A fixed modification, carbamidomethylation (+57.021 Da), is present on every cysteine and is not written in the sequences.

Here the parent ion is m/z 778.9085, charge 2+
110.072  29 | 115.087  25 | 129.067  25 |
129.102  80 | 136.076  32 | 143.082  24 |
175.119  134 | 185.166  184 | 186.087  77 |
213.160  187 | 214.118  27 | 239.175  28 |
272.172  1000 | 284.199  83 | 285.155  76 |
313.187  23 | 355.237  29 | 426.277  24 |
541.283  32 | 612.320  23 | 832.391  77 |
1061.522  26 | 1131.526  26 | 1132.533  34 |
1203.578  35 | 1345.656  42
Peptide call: VLAAAADLGYAGPDPR (confidence 0.99)
Modified residues: none
Error: +1.9 ppm
Backbone bonds with an ion: 9 of 15
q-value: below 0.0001
Order taken from the database: V1-L2, A6-L8, G9-Y10, G12-D14
Assigned peaks: {"y1": 175.119, "y2": 272.172, "y5": 541.283, "y6": 612.320, "y8": 832.391, "y11": 1131.526, "b2": 213.160, "b3": 284.199, "b4": 355.237, "b5": 426.277, "a2": 185.166, "internal AA-CO": 115.087, "internal AG": 129.067, "internal AA": 143.082, "internal AAA": 214.118, "internal AAAA": 285.155, "Y immonium": 136.076, "y11 M+1": 1132.533}

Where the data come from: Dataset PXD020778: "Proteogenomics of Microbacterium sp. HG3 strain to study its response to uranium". Sample source (organism): Microbacterium sp. Experimental condition: strain: HG3. Digestion enzyme: trypsin. Acquisition was done on Q Exactive HF.